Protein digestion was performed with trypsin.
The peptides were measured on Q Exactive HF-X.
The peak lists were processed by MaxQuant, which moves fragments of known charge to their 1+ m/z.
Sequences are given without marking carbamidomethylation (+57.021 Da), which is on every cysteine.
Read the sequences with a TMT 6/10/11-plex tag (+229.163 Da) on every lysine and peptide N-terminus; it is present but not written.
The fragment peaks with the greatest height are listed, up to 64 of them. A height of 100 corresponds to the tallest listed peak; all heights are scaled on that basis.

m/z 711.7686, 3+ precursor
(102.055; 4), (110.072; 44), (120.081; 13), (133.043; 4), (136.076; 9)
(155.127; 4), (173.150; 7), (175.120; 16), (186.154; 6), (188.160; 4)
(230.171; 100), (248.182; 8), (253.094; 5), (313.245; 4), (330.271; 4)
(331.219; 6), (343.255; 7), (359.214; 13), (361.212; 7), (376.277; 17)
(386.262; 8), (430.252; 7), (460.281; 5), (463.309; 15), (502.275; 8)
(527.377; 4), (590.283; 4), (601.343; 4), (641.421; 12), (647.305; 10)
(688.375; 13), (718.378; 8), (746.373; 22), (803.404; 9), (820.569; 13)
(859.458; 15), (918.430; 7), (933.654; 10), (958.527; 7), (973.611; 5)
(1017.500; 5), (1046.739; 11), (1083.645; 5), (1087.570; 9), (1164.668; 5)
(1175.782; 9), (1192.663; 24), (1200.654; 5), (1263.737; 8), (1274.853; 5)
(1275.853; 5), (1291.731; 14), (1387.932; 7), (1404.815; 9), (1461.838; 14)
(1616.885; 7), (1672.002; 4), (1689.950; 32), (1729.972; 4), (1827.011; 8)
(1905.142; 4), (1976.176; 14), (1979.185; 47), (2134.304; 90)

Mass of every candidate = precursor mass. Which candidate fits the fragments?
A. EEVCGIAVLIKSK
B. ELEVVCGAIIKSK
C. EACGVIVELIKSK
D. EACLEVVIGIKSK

C; EACGVIVELIKSK.

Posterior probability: 0.99
Marked peaks: 376.277 (y1+) | 463.309 (y2+) | 820.569 (y3+) | 933.654 (y4+) | 1046.739 (y5+) | 1175.782 (y6+) | 1274.853 (y7+) | 1387.932 (y8+) | 359.214 (b1+) | 430.252 (b2+) | 590.283 (b3+) | 647.305 (b4+) | 746.373 (b5+) | 859.458 (b6+) | 958.527 (b7+) | 1087.570 (b8+) | 1200.654 (b9+) | 331.219 (a1+) | 718.378 (a5+) | 102.055 (imm. E) | 133.043 (imm. C(cam)) | 230.171 (intact tag) | 1275.853 (y7+ iso1)